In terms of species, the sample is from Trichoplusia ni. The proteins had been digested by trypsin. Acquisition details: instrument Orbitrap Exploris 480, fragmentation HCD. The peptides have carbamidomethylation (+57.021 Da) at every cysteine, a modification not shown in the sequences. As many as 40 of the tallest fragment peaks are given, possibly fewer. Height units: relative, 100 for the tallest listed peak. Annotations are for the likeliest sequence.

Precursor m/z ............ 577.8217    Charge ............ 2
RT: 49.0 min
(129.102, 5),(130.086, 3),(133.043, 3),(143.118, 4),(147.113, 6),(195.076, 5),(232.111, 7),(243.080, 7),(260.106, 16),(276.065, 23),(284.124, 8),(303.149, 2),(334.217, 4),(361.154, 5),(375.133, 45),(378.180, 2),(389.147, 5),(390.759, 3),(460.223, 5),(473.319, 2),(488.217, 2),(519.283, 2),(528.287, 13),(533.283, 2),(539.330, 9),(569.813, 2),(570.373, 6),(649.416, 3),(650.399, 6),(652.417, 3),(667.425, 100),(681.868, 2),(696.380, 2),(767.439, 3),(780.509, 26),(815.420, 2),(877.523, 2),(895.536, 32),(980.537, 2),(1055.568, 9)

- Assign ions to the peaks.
  667.425: y6 | 375.133: b3 | 895.536: y8 | 780.509: y7 | 276.065: internal CD | 260.106: b2 | 528.287: y9^2+ | 1055.568: y9 | 232.111: a2 | 650.399: y6-NH3 | 570.373: y5 | 147.113: y1 | 460.223: a4 | 129.102: y1-H2O | 389.147: internal CDI | 334.217: y6^2+ | 130.086: y1-NH3 | 133.043: immonium C(cam) | 390.759: y7^2+ | 473.319: y4 | 877.523: y8-H2O | 519.283: y9-H2O^2+ | 488.217: b4

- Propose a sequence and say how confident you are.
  {"VCDIPPRGLK": "99%"}

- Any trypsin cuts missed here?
  Missed cleavages: 1; C-terminal to R7.

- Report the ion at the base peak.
  You are looking at y6 at m/z 667.425, which corresponds to the last 6 residues (PPRGLK), charge 1+.

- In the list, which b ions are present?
  b2, b3 and b4.